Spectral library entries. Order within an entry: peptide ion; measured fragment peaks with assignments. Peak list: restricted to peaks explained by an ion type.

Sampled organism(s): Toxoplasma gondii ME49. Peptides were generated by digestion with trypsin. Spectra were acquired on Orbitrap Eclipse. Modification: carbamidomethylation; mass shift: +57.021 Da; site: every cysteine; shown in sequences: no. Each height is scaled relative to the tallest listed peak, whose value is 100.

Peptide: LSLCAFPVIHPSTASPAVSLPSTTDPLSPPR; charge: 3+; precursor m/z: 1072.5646
110.070	3	Imm-H
133.042	4	Imm-C(cam)
169.096	6	int(PA)
175.118	5	y1
185.092	3	int(PS)
197.127	4	int(PV)
201.122	5	b2
232.074	4	int(CA)
268.163	4	int(PAV)
274.120	3	int(LC)
296.196	4	b3-H2O
345.158	5	int(LCA)
352.198	9	y3-NH3
355.197	4	int(SPAV)
361.154	3	int(SLC)
369.223	15	y3
379.143	6	int(CAF)
432.191	5	int(SLCA)
447.269	5	int(PVIH)
456.252	3	y4
502.213	5	int(PSTTD)
527.269	3	b5-H2O
584.303	5	y11++
584.805	5	y11++ isotope
666.393	81	y6
692.340	4	b6
781.409	5	y7
882.469	5	y8
983.518	4	y9
1070.550	8	y10
1138.606	6	b10
1149.578	5	y11-H2O
1167.601	100	y11
1280.688	4	y12
1367.715	16	y13
1466.782	3	y14
1581.806	5	b15
1582.802	6	b15 isotope
1634.845	3	y16
P(correct): 0.99

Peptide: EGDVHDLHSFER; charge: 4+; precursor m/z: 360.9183
102.055	4	a1
110.071	100	Imm-H
120.081	16	Imm-F
158.092	4	y1-NH3
169.060	8	b2-H2O
175.119	38	y1
237.134	7	int(VH)
251.150	6	int(LH)
253.094	27	int(HD)
287.135	7	y2-NH3
304.162	16	y2
329.160	13	y5-H2O++
338.167	13	y5++
347.502	11	y8+++
352.161	12	int(DVH)
366.177	10	int(HDL)
385.705	5	y6-H2O++
443.219	5	y7-H2O++
451.231	23	y3
452.225	8	y7++
511.745	11	y8-H2O++
520.255	4	y4-H2O
520.750	15	y8++
538.263	65	y4
635.246	9	b6-H2O
657.311	6	y5-H2O
675.323	16	y5
770.392	4	y6-H2O
788.410	14	y6
885.424	4	y7-H2O
903.432	13	y7
P(correct): 0.99

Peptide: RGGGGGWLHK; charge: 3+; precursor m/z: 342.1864
84.080	55	Imm-K-NH3
86.096	55	Imm-L/I
110.071	89	Imm-H
112.087	13	Imm-R-NH3
129.102	50	y1-H2O
130.086	26	y1-NH3
147.113	26	y1
156.076	26	b4-NH3++
159.091	100	Imm-W
266.161	27	y2-H2O
271.151	16	b3
284.171	30	y2
300.177	16	a4
328.173	37	b4
357.199	25	a5
385.195	35	b5
397.255	14	y3
414.221	45	a6
442.216	47	b6
600.299	23	a7
628.292	7	b7
P(correct): 0.99

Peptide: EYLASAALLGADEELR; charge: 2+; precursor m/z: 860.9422
136.076	12	Imm-Y
175.119	18	y1
265.119	27	a2
277.156	9	int(YL)
288.203	12	y2
293.114	32	b2
348.195	9	int(YLA)
388.188	21	b3-H2O
406.198	11	b3
546.285	22	y4
688.330	9	b7-H2O
732.361	12	y6
789.378	100	y7
902.460	65	y8
1015.543	47	y9
1086.583	64	y10
1157.617	40	y11
1244.649	63	y12
1315.680	47	y13
P(correct): 0.99